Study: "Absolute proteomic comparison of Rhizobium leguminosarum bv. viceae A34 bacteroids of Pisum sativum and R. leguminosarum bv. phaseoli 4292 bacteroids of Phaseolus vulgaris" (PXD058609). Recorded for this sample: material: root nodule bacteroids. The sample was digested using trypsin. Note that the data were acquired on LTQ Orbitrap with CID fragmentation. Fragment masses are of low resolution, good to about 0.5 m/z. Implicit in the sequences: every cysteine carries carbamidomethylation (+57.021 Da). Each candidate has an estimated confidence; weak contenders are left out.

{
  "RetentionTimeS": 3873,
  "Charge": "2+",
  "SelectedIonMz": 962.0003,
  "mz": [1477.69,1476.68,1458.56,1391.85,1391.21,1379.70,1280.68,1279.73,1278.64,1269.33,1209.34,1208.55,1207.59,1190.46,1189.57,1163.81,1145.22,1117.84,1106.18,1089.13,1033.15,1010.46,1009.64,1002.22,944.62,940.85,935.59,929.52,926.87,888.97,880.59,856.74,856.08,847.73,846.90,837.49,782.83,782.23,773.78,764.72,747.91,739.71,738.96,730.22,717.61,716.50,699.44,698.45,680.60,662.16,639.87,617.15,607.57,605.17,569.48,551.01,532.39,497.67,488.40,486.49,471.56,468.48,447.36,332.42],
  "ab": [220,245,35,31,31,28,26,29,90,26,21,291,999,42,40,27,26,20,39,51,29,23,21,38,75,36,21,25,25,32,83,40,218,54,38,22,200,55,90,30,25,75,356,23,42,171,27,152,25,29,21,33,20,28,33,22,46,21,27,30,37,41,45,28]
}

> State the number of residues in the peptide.
Residue count: 18.

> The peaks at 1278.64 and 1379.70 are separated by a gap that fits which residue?
For a gap of 101.06, the match is threonine (T), with residue mass 101.05.

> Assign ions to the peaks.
[(447.36, "b4"), (532.39, "y5"), (639.87, "y12^2"), (698.45, "b7-H2O"), (716.50, "b7"), (738.96, "y14^2"), (773.78, "y15-H2O^2"), (782.83, "y15^2"), (856.08, "y16^2"), (880.59, "y8"), (1009.64, "y9"), (1207.59, "y11"), (1208.55, "y11 isotope"), (1278.64, "y12"), (1279.73, "y12 isotope"), (1379.70, "y13"), (1391.85, "b13"), (1476.68, "y14"), (1477.69, "y14 isotope")]

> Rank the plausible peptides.
  IVFSPTAPTEYNASLNAK (99%)